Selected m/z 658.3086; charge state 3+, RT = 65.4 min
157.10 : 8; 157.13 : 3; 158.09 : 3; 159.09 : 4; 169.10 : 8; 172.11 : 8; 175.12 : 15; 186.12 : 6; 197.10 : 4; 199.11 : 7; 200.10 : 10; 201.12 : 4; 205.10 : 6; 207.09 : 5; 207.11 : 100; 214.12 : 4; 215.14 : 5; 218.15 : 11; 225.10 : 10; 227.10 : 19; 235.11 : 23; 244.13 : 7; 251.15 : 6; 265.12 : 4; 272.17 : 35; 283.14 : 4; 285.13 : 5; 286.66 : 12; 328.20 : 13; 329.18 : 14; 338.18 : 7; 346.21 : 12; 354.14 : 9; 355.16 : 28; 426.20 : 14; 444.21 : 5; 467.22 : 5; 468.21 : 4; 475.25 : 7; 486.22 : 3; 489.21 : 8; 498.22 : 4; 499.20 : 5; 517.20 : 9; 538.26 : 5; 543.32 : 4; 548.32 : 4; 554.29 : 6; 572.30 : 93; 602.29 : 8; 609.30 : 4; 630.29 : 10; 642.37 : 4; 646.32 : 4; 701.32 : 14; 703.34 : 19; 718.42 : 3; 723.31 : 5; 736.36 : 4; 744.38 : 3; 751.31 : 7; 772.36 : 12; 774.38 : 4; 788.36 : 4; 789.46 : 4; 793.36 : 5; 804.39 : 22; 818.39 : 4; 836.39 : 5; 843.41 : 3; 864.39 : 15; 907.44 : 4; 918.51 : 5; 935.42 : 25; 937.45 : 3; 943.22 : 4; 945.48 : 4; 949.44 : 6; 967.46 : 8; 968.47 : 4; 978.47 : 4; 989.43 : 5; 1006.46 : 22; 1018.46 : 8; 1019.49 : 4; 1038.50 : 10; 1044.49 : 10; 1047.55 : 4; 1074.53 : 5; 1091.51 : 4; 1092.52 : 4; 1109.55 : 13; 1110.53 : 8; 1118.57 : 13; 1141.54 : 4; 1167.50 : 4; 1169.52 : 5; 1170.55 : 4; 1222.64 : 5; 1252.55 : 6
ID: AYYESHLAAYTMPEQAK [firm, 99%]
Precursor error: +0.2 ppm
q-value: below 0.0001
Protein: Periplasmic chaperone PpiD (ppiD, Q1LM65)
Taxon: Cupriavidus metallidurans
Neutral mass: 1971.904 Da
Residues the ladder does not order: A1-Y2, Y3-H6, A16-K17
Marked peaks: 172.11 (int QA-28), 197.10 (int SH-28), 199.11 (int PE-28), 200.10 (int QA), 201.12 (y2-17), 207.09 (int SH-18), 207.11 (a2), 218.15 (y2), 225.10 (int SH), 227.10 (int PE), 235.11 (b2), 251.15 (int HL), 265.12 (int YT), 286.66 (y5^2), 328.20 (y3-18), 329.18 (y3-17), 338.18 (int SHL), 346.21 (y3), 354.14 (int ESH), 355.16 (int PEQ), 426.20 (int PEQA), 467.22 (int ESHL), 468.21 (b8^2), 475.25 (y4), 517.20 (int YESH), 554.29 (y5-18), 572.30 (y5), 701.32 (b12^2), 703.34 (y6), 723.31 (a6), 751.31 (b6), 804.39 (y7), 836.39 (a7), 864.39 (b7), 907.44 (a8), 935.42 (b8), 949.44 (y8-18), 967.46 (y8), 978.47 (a9), 1006.46 (b9), 1038.50 (y9), 1091.51 (y10-18), 1169.52 (b10), 1252.55 (b11-18)

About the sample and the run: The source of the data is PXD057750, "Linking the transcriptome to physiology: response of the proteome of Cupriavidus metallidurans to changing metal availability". Source organism: Cupriavidus metallidurans CH34. Digestion: trypsin. The instrument was Orbitrap Exploris 480, and the fragmentation method was HCD.